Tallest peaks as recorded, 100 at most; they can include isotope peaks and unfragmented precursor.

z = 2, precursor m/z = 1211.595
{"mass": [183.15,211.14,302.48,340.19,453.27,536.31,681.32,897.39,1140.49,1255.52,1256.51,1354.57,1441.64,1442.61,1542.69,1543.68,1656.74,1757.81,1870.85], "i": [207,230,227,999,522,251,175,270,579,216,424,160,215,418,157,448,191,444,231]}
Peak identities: 681.32 y6; 897.39 y8 +TD; 1140.49 y10 +GW; 1255.52 y11 +D; 1354.57 y12 +V; 1441.64 y13 +S; 1542.69 y14 +T; 340.19 int PLE; 453.27 int PLEL
Sequences that fit:
  GGVPLELTLTSVDGWTDYNDAAK	90%
Elemental formula: C107H164N26O38

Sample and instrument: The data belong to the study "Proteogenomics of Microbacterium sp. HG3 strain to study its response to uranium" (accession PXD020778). Species: Microbacterium sp. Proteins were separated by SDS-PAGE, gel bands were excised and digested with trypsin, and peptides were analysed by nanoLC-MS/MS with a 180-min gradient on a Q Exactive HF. Proteolysis: trypsin. The instrument in this experiment was Q Exactive HF.